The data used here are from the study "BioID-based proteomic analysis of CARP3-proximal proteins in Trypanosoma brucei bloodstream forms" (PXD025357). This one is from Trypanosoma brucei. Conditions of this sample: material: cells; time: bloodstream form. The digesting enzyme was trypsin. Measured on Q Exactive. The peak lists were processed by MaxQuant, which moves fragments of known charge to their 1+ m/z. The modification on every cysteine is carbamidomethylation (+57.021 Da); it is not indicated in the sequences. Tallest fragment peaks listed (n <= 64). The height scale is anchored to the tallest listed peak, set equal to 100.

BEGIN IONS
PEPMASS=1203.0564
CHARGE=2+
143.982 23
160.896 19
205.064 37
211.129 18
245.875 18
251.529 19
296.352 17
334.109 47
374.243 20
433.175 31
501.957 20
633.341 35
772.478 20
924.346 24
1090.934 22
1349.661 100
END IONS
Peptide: GM[Oxidation]EVLFM[Oxidation]TDPIDEYVMQQVK
Est. probability: 90%
Modified residues: oxidation on M2 and oxidation on M7
Formula: C105H165N23O35S3
Error: -0.8 ppm
Intensity explained: 57%
Cleavages seen: 6 of 19
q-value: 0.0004
Protein: Heat shock protein 83 (HSP83, P12861)
Protein positions: 490-509
Organism: Trypanosoma brucei
Order not fixed by the main ion series: G1-M2, L5-D9, P10-V15, M16-Q17, Q18-K20
Fragment annotation: [(374.24, "y3"), (633.34, "y5"), (1349.66, "y11"), (205.06, "b2"), (334.11, "b3"), (433.18, "b4")]